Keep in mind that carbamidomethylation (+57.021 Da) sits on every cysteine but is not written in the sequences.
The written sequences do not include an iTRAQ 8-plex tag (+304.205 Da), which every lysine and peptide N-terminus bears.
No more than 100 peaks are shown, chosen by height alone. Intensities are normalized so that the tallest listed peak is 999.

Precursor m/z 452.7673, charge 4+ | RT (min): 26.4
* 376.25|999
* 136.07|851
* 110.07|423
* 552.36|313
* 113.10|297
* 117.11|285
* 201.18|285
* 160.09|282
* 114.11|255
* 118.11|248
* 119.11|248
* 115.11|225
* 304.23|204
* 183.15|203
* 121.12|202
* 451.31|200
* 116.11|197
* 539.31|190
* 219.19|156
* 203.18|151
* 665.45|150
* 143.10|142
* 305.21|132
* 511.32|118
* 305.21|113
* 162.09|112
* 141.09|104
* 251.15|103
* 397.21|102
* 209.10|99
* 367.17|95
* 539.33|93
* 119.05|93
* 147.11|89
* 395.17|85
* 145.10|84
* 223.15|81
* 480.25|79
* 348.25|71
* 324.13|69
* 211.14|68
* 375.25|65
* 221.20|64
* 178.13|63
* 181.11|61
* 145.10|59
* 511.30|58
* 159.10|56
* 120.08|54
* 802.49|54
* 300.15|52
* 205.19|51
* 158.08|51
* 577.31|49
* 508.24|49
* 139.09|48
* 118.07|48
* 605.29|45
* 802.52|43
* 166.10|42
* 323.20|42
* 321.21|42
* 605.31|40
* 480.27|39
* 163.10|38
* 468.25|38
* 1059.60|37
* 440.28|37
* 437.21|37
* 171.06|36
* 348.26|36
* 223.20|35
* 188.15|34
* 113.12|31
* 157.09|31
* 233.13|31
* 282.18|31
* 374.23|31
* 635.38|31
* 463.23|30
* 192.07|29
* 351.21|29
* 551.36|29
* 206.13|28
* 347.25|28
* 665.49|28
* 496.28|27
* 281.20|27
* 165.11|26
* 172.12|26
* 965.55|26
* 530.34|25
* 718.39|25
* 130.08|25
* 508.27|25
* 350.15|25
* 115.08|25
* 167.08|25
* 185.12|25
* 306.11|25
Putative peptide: AYPLADAHLTK (near certain)
PTMs: only the fixed ones
Theoretical neutral mass: 1807.0453 Da
Intensity explained: 54%
Bonds covered: 6 of 10
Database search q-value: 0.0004
Organism: Mus musculus
Precursor neutral mass: 1807.040 Da
Stretches of unproven order: P3-L4, A5-A7, T10-K11
Annotation:
ion	m/z
immonium H	110.07
reporter	113.10
reporter	113.12
reporter	114.11
reporter	115.11
reporter	116.11
reporter	117.11
reporter	118.11
reporter	119.11
reporter	121.12
immonium Y	136.07
internal PLA	282.18
cleaved tag	305.21
internal DAH	324.13
a1	348.25
b1	376.25
internal ADAH	395.17
internal PLAD	397.21
internal DAHL	437.21
a2	511.32
b2	539.31
y2	552.36
y9^2	635.38
y3	665.45
b5-H2O	802.49
y4	802.52
y7	1059.60

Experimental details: Sample from Mus musculus. The sample: material: cultured fibroblast cells; time: 24 h treatment; medium: DMEM with 10% fetal bovine serum; mixed in run: normal NIH-3T3 and Ras-transformed NIH-3T3 cells treated with vehicle (DMSO), geldanamycin, PU-H71 or pochoxime A. Digestion of the proteins employed trypsin. Spectrometer: TripleTOF 5600.